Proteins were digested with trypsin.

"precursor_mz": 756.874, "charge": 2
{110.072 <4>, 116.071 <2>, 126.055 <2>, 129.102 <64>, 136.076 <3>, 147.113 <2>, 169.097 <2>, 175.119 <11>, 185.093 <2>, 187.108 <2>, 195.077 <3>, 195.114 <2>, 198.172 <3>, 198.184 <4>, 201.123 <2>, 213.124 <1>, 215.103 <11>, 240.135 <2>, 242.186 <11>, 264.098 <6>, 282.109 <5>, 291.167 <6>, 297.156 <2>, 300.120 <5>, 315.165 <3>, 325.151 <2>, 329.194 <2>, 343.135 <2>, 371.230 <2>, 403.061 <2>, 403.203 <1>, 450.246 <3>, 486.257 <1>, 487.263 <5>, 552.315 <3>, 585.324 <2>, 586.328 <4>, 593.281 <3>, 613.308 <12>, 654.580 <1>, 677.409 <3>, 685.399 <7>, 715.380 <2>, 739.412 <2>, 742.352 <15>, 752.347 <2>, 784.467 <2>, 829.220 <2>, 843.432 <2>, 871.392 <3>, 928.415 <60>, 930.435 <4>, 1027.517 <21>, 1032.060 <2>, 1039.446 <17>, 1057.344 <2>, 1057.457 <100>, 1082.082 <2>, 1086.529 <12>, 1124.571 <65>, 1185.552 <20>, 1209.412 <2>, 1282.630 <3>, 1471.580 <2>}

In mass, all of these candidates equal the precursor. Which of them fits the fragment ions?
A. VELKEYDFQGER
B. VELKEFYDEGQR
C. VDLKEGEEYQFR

The peptide is VDLKEGEEYQFR (C). Matched b and y ion counts: 1 for A, 1 for B and 11 for C.

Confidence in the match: 0.99
Assigned peaks: {"175.119": "y1+", "450.246": "y3+", "613.308": "y4+", "742.352": "y5+", "871.392": "y6+", "928.415": "y7+", "1057.457": "y8+", "1185.552": "y9+", "593.281": "y9++", "215.103": "b2+", "585.324": "b5+", "1039.446": "y8-H2O+", "187.108": "a2+", "242.186": "internal LK", "297.156": "internal KEG-H2O", "315.165": "internal KEG", "371.230": "internal LKE", "486.257": "internal DLKE", "136.076": "imm(Y)"}
Apparently also in the isolation window: TSQDMAC(cam)LQQGQHVVVGTPGR (3+, m/z 757.03): y3+ 329.194, y5+ 487.263, y6+ 586.328, y7+ 685.399, y8+ 784.467